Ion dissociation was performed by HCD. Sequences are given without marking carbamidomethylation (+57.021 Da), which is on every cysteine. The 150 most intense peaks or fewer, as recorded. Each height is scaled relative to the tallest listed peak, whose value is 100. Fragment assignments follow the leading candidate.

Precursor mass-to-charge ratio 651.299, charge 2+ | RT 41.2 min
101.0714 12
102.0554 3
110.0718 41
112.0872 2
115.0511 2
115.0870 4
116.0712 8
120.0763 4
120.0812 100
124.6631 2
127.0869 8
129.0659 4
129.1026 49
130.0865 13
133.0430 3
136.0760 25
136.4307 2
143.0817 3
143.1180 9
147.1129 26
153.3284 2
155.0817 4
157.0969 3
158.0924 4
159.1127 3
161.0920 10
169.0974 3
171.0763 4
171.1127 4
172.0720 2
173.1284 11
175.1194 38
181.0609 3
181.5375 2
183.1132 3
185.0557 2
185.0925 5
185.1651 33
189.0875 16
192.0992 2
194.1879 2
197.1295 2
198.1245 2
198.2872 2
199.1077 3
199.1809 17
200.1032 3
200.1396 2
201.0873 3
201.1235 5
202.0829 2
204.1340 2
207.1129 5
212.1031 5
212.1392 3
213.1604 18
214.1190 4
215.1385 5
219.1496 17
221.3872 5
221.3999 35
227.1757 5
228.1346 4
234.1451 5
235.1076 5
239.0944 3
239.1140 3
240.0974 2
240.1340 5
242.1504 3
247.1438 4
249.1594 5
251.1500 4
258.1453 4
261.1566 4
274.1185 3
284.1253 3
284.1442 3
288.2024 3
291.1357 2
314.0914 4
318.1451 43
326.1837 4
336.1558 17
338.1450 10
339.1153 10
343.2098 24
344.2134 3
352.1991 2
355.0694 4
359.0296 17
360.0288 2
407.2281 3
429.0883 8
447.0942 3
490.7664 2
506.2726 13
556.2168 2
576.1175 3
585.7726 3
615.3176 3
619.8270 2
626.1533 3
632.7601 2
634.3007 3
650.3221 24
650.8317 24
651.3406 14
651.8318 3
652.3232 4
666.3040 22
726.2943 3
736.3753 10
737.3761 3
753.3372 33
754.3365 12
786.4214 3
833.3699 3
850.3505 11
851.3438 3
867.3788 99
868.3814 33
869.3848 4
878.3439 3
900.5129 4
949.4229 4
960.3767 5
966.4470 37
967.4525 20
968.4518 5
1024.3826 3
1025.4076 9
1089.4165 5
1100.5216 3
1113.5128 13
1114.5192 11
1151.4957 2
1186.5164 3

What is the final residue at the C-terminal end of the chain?
That is arginine (R).

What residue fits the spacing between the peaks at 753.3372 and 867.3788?
Here the gap is 114.0416, a match for asparagine (N) with its residue mass of 114.0429.

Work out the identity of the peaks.
112.0872 is R-NH3 immonium | 120.0812 is F immonium | 133.0430 is C(cam) immonium | 136.0760 is Y immonium | 158.0924 is y1-NH3 | 161.0920 is a2 | 169.0974 is int. PA | 171.0763 is b2-H2O | 175.1194 is y1 | 189.0875 is b2 | 202.0829 is int. NS | 207.1129 is int. SF-CO | 214.1190 is int. VN | 219.1496 is int. FV-CO | 235.1076 is int. SF | 247.1438 is int. FV | 318.1451 is b3-H2O | 326.1837 is y3-NH3 | 336.1558 is b3 | 343.2098 is y3 | 344.2134 is y3 iso1 | 506.2726 is y4 | 666.3040 is y5 | 753.3372 is y6 | 754.3365 is y6 iso1 | 850.3505 is y7-NH3 | 867.3788 is y7 | 868.3814 is y7 iso1 | 869.3848 is y7 iso2 | 949.4229 is y8-NH3 | 966.4470 is y8 | 967.4525 is y8 iso1 | 968.4518 is y8 iso2 | 1113.5128 is y9 | 1114.5192 is y9 iso1

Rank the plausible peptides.
#1 TSFVNSCYPAR (near certain)

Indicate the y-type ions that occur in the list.
y1, y3, y4, y5, y6, y7, y8 and y9.